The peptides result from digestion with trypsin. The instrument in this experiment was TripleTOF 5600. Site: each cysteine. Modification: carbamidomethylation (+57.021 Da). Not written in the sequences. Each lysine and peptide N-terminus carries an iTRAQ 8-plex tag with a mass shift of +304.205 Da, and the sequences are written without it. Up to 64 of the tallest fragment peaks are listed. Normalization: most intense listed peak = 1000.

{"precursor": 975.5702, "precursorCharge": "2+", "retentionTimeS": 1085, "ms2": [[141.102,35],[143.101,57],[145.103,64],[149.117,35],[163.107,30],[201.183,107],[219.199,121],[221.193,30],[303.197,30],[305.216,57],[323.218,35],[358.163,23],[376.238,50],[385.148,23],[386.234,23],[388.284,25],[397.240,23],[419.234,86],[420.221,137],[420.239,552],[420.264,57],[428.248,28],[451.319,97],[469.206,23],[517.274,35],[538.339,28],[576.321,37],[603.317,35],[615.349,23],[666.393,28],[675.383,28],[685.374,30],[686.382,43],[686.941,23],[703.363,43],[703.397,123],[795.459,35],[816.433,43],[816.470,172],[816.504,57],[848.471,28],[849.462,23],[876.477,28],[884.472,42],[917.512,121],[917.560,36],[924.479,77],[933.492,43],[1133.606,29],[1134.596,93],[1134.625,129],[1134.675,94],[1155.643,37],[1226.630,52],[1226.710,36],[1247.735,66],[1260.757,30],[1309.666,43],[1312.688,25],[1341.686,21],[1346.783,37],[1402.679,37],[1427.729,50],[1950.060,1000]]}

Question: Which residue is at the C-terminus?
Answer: K, lysine.

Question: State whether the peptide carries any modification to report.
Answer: No, nothing to report.

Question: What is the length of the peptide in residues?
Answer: It has 12 residues.

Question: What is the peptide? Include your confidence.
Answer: DPSVLPLEEQSK
Match confidence: 99%

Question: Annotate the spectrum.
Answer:
ion	m/z
b1	420.239
b5	816.470
y7	1134.625
b4	703.397
y1	451.319
y5	924.479
y8	1247.735
b8	1155.643
a3	576.321
y9	1346.783
y4	795.459
b4-H2O	685.374
y8-H2O^2	615.349

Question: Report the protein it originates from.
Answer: Tryptophan synthase (Ahy_B01g051495, A0A445ALZ9), residues 58 to 69 (other genes whose proteins hold it: 1).